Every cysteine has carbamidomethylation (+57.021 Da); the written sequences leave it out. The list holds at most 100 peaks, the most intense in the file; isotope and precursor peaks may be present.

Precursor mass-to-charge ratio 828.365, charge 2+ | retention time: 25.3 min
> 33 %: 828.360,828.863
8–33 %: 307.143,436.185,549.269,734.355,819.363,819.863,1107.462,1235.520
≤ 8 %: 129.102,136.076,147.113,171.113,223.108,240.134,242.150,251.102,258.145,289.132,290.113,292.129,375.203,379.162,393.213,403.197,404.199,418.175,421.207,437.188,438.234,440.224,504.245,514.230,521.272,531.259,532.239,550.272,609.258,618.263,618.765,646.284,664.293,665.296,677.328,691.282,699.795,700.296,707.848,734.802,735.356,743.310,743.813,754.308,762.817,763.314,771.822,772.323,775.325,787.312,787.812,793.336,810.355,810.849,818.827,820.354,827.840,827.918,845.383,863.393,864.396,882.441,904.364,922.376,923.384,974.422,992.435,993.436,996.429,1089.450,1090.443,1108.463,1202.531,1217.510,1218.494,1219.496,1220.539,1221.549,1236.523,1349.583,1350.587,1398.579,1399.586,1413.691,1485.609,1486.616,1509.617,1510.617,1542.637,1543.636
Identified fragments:
147.113 → y1
307.143 → y2
436.185 → y3
677.328 → y5
734.355 → y6
863.393 → y7
992.435 → y8
1235.520 → y10
618.263 → y10++
1398.579 → y11
699.795 → y11++
1485.609 → y12
743.310 → y12++
1542.637 → y13
771.822 → y13++
171.113 → b2
258.145 → b3
421.207 → b4
549.269 → b5
664.293 → b6
793.336 → b7
922.376 → b8
1107.462 → b10
1220.539 → b11
1349.583 → b12
1509.617 → b13
129.102 → y1-H2O
289.132 → y2-H2O
290.113 → y2-NH3
418.175 → y3-H2O
845.383 → y7-H2O
974.422 → y8-H2O
1217.510 → y10-H2O
1218.494 → y10-NH3
609.258 → y10-H2O++
691.282 → y11-NH3++
734.802 → y12-NH3++
762.817 → y13-H2O++
763.314 → y13-NH3++
240.134 → b3-H2O
403.197 → b4-H2O
531.259 → b5-H2O
532.239 → b5-NH3
646.284 → b6-H2O
775.325 → b7-H2O
904.364 → b8-H2O
1089.450 → b10-H2O
1202.531 → b11-H2O
393.213 → a4
521.272 → a5
819.363 → precursor-H2O++
828.360 → precursor++
223.108 → int. SY-CO
242.150 → int. QL
251.102 → int. SY
292.129 → int. YQ
379.162 → int. SYQ
136.076 → imm(Y)
404.199 → b4-H2O M+1
437.188 → y3 M+1
550.272 → b5 M+1
618.765 → y10++ M+1
665.296 → b6 M+1
700.296 → y11++ M+1
735.356 → y6 M+1
743.813 → y12++ M+1
772.323 → y13++ M+1
819.863 → precursor-H2O++ M+1
828.863 → precursor++ M+1
864.396 → y7 M+1
923.384 → b8 M+1
993.436 → y8 M+1
1108.463 → b10 M+1
1219.496 → y10-NH3 M+1
1221.549 → b11 M+1
1236.523 → y10 M+1
1350.587 → b12 M+1
1399.586 → y11 M+1
1486.616 → y12 M+1
1510.617 → b13 M+1
1543.636 → y13 M+1
Top hit: IGSYQDEEGQLECK
Confidence: 0.99
Modified residues: only the fixed ones; Intensity explained: 94%; Backbone bonds with an ion: 13 of 13; Observed mass: 1654.715 Da

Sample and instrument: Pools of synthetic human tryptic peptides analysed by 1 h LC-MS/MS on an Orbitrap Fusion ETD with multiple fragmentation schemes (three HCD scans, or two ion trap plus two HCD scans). Recorded for this sample: run type: standard. Fragmentation mode: HCD. Sample: chemically synthesised peptides.